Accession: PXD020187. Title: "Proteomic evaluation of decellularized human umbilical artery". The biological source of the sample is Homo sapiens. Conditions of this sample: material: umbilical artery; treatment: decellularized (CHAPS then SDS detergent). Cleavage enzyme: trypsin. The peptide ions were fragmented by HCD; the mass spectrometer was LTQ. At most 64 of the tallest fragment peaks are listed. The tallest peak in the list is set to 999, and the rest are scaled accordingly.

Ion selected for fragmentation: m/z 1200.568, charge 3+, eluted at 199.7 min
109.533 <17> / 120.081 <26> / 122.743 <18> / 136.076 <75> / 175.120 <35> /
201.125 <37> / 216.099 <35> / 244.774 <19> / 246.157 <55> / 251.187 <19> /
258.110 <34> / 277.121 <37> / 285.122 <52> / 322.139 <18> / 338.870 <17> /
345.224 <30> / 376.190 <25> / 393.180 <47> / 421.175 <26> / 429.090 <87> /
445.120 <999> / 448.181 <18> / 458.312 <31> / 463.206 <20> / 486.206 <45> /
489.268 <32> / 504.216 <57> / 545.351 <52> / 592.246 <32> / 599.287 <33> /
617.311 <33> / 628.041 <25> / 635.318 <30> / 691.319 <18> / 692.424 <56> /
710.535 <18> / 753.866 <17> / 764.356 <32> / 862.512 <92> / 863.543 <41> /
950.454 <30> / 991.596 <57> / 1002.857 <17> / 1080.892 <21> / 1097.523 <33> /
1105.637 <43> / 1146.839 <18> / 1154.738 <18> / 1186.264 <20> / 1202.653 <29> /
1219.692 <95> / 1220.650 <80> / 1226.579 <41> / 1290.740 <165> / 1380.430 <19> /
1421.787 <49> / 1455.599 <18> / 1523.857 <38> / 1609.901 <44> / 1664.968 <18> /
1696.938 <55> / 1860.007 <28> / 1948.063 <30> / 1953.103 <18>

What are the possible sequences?
EAGYTIEWFEVISQSYSSTMANNEGLFSLVAR
Confidence in the match: confident, 99%

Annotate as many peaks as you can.
imm(F) 120.081; imm(Y) 136.076; y1 175.120; y2 246.157; b3 258.110; y3 345.224; int FEV 376.190; a4 393.180; b4 421.175; y4 458.312; int EWF 463.206; b5-H2O 504.216; y5 545.351; int EWFE 592.246; b6-H2O 617.311; b6 635.318; y6 692.424; b7 764.356; y8 862.512; b8 950.454; y9 991.596; b9 1097.523; y10 1105.637; y11-NH3 1202.653; y11 1219.692; b10 1226.579; y12 1290.740; y13 1421.787

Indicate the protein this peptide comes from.
Nicotinamide N-methyltransferase (NNMT, P40261), residues 227 to 258.

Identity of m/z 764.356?
Ion b7 is the peak at m/z 764.356: the first 7 residues (EAGYTIE), charge 1+.

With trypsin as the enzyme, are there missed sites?
No missed cleavages.